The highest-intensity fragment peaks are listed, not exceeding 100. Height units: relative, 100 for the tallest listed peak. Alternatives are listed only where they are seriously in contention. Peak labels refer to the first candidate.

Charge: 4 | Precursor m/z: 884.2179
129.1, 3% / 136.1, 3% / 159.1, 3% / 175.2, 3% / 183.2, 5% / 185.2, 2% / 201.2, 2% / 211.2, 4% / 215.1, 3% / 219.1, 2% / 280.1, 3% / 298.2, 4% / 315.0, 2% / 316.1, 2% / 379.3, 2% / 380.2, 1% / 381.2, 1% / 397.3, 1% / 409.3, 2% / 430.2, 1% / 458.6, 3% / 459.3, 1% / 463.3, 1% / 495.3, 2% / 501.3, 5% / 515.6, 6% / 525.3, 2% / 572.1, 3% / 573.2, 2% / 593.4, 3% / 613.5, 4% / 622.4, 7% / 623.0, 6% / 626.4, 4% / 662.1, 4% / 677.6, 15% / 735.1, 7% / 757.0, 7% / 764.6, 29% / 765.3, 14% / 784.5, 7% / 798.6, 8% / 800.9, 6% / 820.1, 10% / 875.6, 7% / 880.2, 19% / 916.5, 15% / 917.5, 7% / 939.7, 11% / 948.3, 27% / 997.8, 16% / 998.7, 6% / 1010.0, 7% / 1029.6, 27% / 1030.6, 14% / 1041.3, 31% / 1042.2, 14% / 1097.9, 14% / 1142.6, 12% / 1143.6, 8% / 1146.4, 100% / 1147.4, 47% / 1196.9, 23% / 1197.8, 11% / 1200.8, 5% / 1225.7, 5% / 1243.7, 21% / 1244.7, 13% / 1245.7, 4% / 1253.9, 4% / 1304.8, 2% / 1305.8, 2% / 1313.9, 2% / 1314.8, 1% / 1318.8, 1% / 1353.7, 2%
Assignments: 136.1 [imm(Y)] | 175.2 [y1] | 219.1 [b2] | 409.3 [y3] | 515.6 [b9(2+)] | 572.1 [b10(2+)] | 593.4 [y5] | 622.4 [b11(2+)] | 677.6 [y12(2+)] | 735.1 [y13(2+)] | 764.6 [y21(3+)] | 784.5 [y14(2+)] | 820.1 [y15(2+)] | 880.2 [prec-H2O(4+)] | 916.5 [b8] | 917.5 [b8+i] | 948.3 [y17(2+)] | 997.8 [y18(2+)] | 1029.6 [b9] | 1030.6 [b9+i] | 1041.3 [y19(2+)] | 1097.9 [y20(2+)] | 1142.6 [b10] | 1143.6 [b10+i] | 1146.4 [y21(2+)] | 1196.9 [y22(2+)] | 1225.7 [b11-H2O] | 1243.7 [b11] | 1244.7 [b11+i]
Peptide call: SMILRGEEILTPLSVQQAVDSRDSLAMALYAR
Confidence in the match: high, 99%
Modified residues: none; Molecular formula: C152H257N43O49S2; Calculated mass: 3532.8382 Da; Error: +1.2 ppm; Cleavages seen: 16 of 31; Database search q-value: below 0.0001; Taxon: Mus musculus; Residues whose order the peaks leave open: S1-M2, I3-E8, S21-M27, A28-L29, Y30-A31

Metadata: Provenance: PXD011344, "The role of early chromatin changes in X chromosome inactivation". The specimen is from Mus musculus. The sample: strain: TX1072 female embryonic stem cell line or derived clone; material: embryonic stem cell nuclear extract; extract: anti-FLAG immunoprecipitation, on-bead digest. Proteins were digested with trypsin. Fragment spectra were generated by HCD and measured on Orbitrap Fusion. Fragment masses are of low resolution, good to about 0.5 m/z.